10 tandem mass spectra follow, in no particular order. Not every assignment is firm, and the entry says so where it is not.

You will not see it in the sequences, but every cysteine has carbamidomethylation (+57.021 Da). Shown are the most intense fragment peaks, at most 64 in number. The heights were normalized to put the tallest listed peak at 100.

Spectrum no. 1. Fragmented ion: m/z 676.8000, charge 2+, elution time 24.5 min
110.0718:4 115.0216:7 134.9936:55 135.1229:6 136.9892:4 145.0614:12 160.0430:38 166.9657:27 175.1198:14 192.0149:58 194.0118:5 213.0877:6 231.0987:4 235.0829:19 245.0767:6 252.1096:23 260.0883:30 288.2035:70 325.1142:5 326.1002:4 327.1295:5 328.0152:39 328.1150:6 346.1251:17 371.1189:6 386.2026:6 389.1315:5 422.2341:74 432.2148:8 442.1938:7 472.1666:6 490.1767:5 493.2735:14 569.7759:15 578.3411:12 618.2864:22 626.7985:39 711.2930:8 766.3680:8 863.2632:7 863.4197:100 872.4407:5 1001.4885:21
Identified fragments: 422.2341 = y4, 493.2735 = y5, 766.3680 = y8, 863.4197 = y9, 432.2148 = y9^2, 145.0614 = b2, 260.0883 = b3, 389.1315 = b4, 490.1767 = b5, 135.1229 = y1-H2O, 371.1189 = b4-H2O, 472.1666 = b5-H2O, 328.1150 = internal DET-H2O, 346.1251 = internal DET, 442.1938 = internal PGSEA
First choice: SGDETPGSEAPGDK[Label:13C(6)], probability 99%
Molecular formula: C47[13C]6H83N15O26; Precursor mass error: +1.4 ppm; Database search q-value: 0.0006

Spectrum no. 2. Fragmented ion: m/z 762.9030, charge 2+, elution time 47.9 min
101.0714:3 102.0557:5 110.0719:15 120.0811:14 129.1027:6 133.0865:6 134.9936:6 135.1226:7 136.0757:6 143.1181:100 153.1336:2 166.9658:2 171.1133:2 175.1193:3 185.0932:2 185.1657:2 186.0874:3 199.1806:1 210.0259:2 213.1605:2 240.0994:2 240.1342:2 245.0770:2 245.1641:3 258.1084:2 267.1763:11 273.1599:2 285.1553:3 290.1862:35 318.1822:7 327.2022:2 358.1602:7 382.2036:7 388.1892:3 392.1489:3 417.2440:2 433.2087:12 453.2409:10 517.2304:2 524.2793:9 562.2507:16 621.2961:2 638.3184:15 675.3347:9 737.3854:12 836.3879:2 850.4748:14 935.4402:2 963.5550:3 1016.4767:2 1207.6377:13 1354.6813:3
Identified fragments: 153.1336 = y1, 267.1763 = y2, 1207.6377 = y10, 171.1133 = b2, 318.1822 = b3, 433.2087 = b4, 135.1226 = y1-H2O, 143.1181 = a2, 290.1862 = a3, 185.1657 = internal LV-CO, 213.1605 = internal LV, 358.1602 = internal VEE, 101.0714 = imm Q, 102.0557 = imm E, 120.0811 = imm F
First choice: LGFDQLVEEINNK[Label:13C(6)], probability 45%

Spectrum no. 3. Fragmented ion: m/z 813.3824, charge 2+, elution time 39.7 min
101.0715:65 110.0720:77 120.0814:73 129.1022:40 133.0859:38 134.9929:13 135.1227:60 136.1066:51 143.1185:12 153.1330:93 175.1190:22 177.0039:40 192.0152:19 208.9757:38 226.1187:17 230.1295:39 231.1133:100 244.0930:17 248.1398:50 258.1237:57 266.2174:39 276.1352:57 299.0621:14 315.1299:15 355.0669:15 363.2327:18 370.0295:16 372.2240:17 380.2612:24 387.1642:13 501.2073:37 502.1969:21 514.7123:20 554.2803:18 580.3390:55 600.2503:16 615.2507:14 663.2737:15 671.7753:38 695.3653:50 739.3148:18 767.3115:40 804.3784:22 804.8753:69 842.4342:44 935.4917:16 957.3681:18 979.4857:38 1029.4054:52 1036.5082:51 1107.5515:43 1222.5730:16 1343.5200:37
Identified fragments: 153.1330 = y1, 266.2174 = y2, 380.2612 = y3, 580.3390 = y5, 695.3653 = y6, 842.4342 = y7, 979.4857 = y8, 1036.5082 = y9, 1107.5515 = y10, 554.2803 = y10^2, 1222.5730 = y11, 276.1352 = b2, 135.1227 = y1-H2O, 136.1066 = y1-NH3, 363.2327 = y3-NH3, 258.1237 = b2-H2O, 387.1642 = b3-NH3, 501.2073 = b4-H2O, 502.1969 = b4-NH3, 767.3115 = b7-NH3, 1029.4054 = b9-NH3, 514.7123 = b9-H2O^2, 615.2507 = b11-NH3^2, 1343.5200 = b12-NH3, 671.7753 = b12-H2O^2, 101.0715 = a1, 248.1398 = a2, 804.3784 = prec-H2O^2, 804.8753 = prec-NH3^2, 244.0930 = internal QD, 315.1299 = internal QDA, 110.0720 = imm H, 120.0814 = imm F
First choice: QFQDAGHFDAENIK[Label:13C(6)], probability 90%
Molecular formula: C65[13C]6H102N20O24; Precursor mass error: -4.6 ppm; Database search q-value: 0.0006

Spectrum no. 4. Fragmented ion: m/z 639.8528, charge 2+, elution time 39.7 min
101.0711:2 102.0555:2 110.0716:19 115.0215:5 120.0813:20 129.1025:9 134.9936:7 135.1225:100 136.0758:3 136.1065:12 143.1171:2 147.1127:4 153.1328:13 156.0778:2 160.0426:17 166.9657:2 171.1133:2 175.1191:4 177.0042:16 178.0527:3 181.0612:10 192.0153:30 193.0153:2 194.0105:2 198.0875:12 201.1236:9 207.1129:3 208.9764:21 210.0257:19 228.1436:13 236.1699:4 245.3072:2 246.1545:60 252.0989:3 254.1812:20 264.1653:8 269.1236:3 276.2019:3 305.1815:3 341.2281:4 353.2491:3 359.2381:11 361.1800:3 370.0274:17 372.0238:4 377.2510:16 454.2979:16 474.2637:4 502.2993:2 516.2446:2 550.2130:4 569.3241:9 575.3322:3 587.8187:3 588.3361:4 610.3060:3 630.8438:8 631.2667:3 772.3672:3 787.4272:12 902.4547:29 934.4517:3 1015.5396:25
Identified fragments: 153.1328 = y1, 254.1812 = y2, 353.2491 = y3, 454.2979 = y4, 569.3241 = y5, 787.4272 = y7, 902.4547 = y8, 1015.5396 = y9, 575.3322 = y10^2, 264.1653 = b2, 377.2510 = b3, 135.1225 = y1-H2O, 136.1065 = y1-NH3, 246.1545 = b2-H2O, 359.2381 = b3-H2O, 474.2637 = b4-H2O, 102.0555 = a1, 236.1699 = a2, 630.8438 = prec-H2O^2, 201.1236 = internal TV, 120.0813 = imm F
First choice: EK[Label:13C(6)]IDFADTVTK[Label:13C(6)], probability 99%
Molecular formula: C44[13C]12H91N13O20; Precursor mass error: +0.4 ppm; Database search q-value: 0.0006

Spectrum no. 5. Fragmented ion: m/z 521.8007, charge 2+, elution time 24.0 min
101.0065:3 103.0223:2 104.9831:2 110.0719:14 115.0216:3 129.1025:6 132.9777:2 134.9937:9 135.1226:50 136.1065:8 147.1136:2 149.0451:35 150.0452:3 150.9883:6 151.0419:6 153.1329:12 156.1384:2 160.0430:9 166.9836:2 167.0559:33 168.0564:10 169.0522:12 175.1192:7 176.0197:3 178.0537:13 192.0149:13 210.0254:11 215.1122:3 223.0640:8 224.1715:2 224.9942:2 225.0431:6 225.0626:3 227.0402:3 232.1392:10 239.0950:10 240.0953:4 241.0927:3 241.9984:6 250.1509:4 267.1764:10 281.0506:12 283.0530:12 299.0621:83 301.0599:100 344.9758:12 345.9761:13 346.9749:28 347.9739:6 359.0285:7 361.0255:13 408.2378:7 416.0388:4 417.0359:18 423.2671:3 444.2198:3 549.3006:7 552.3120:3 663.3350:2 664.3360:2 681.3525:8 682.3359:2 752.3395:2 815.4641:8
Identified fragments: 153.1329 = y1, 267.1764 = y2, 423.2671 = y4, 552.3120 = y5, 681.3525 = y6, 815.4641 = y7, 408.2378 = y7^2, 135.1226 = y1-H2O, 136.1065 = y1-NH3, 250.1509 = y2-NH3
First choice: GAVK[Label:13C(6)]EEGVNK[Label:13C(6)], probability 90%
Molecular formula: C31[13C]12H75N13O16; Precursor mass error: +1.1 ppm; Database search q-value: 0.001

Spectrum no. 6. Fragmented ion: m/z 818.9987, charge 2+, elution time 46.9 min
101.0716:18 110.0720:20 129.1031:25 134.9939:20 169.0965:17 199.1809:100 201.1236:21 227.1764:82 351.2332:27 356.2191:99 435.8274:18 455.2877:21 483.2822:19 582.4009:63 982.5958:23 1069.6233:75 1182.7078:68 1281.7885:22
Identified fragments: 351.2332 = y3, 582.4009 = y5, 982.5958 = y9, 1069.6233 = y10, 1182.7078 = y11, 1281.7885 = y12, 227.1764 = b2, 356.2191 = b3, 455.2877 = b4, 483.2822 = y9-NH3^2, 199.1809 = a2, 201.1236 = internal LS
First choice: LLEVLSGETLPK[Label:13C(6)]PTK[Label:13C(6)], probability 99%
Molecular formula: C62[13C]12H129N17O23; Precursor mass error: -1.3 ppm; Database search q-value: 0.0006

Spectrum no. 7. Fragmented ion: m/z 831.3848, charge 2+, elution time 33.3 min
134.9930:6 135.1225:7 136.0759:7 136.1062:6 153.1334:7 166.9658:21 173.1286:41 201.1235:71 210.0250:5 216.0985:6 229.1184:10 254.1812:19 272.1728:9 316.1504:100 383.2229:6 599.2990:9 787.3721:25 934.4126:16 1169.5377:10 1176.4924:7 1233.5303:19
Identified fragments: 153.1334 = y1, 254.1812 = y2, 383.2229 = y3, 599.2990 = y5, 787.3721 = y7, 934.4126 = y8, 1233.5303 = y11, 201.1235 = b2, 316.1504 = b3, 135.1225 = y1-H2O, 136.1062 = y1-NH3, 1169.5377 = y11-CH4SO, 173.1286 = a2, 229.1184 = internal LD
First choice: SLDIGNQM[Oxidation]STSEETK[Label:13C(6)], probability 99%
Molecular formula: C59[13C]6H110N18O30S; Precursor mass error: -0.4 ppm; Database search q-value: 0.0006

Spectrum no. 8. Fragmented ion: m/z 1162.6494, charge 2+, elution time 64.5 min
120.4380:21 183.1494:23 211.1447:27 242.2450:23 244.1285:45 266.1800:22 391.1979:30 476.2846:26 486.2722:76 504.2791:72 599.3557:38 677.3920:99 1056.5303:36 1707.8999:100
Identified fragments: 677.3920 = y7, 1056.5303 = y10, 244.1285 = b3, 391.1979 = b4, 504.2791 = b5, 486.2722 = b5-H2O, 599.3557 = b6-H2O, 476.2846 = a5, 183.1494 = internal LP-CO, 211.1447 = internal LP
First choice: TAAFLLPILSQIYTDGPGEALK[Label:13C(6)], probability 90%
Molecular formula: C102[13C]6H172N24O32; Precursor mass error: +3.1 ppm; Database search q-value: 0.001

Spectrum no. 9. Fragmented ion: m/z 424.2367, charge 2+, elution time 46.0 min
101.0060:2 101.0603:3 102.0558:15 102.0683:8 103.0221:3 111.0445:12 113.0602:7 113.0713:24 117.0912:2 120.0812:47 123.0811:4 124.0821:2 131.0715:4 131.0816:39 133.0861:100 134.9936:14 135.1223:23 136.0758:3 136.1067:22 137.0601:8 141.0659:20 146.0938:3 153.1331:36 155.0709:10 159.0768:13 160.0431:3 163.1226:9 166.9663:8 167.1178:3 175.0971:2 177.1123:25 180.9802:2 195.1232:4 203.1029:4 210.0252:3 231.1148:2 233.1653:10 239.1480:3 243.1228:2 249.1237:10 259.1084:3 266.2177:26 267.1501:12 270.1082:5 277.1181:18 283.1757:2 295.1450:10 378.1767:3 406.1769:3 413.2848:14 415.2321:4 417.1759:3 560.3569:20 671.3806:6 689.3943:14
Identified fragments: 153.1331 = y1, 266.2177 = y2, 413.2848 = y3, 560.3569 = y4, 689.3943 = y5, 159.0768 = b2, 135.1223 = y1-H2O, 136.1067 = y1-NH3, 671.3806 = y5-H2O, 141.0659 = b2-H2O, 270.1082 = b3-H2O, 417.1759 = b4-H2O, 131.0816 = a2, 415.2321 = prec-H2O^2, 249.1237 = internal EF-CO, 259.1084 = internal EF-H2O, 267.1501 = internal FF-CO, 277.1181 = internal EF, 295.1450 = internal FF, 102.0558 = imm E, 120.0812 = imm F
First choice: GTEFFLK[Label:13C(6)], probability 99%
Molecular formula: C35[13C]6H60N8O11; Precursor mass error: +0.7 ppm; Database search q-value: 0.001

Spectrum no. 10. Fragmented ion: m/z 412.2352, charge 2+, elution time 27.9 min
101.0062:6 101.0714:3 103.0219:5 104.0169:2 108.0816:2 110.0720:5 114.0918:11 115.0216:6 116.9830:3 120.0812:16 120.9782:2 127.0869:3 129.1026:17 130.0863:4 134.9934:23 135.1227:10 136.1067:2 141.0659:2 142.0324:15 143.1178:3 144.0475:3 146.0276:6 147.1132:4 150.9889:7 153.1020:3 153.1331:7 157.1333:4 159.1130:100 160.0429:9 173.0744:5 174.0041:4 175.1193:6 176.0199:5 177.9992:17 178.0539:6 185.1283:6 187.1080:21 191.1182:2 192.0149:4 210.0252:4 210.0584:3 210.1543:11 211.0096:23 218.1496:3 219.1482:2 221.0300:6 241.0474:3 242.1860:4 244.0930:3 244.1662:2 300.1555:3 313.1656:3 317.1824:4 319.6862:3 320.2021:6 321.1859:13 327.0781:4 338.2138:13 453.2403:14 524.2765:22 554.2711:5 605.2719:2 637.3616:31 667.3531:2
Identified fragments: 153.1331 = y1, 210.1543 = y2, 338.2138 = y3, 453.2403 = y4, 524.2765 = y5, 637.3616 = y6, 187.1080 = b2, 135.1227 = y1-H2O, 136.1067 = y1-NH3, 320.2021 = y3-H2O, 321.1859 = y3-NH3, 159.1130 = a2, 157.1333 = internal LA-CO, 185.1283 = internal LA, 244.0930 = internal DQ, 300.1555 = internal LAD, 101.0714 = imm Q
First choice: SVLADQGK[Label:13C(6)], probability 99%
Molecular formula: C28[13C]6H60N10O13; Precursor mass error: +1.9 ppm; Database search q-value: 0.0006

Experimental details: The material is from Mus musculus. The study asks whether TET1 has catalytic activity-independent functions at bivalent genes in mouse embryonic stem cells by mapping its protein interactome. FLAG-tagged TET1 immunoprecipitates were compared with empty-vector immunoprecipitates by SILAC, in two label-swapped biological replicates. FLAG immunoprecipitation, SDS elution, SDS-PAGE with 5-7 gel slices per lane, trypsin digestion; nano reverse-phase C18 LC, LTQ-Orbitrap Velos with CID; SILAC light versus heavy (Lys6 or Lys8/Arg10) label swap. Conditions of this sample: material: embryonic stem cells; silac mix: Tet1 FLAG IP (light) vs empty vector IP (heavy). Digestion protease: trypsin. Spectra were acquired by HCD fragmentation; the instrument was LTQ Orbitrap Velos.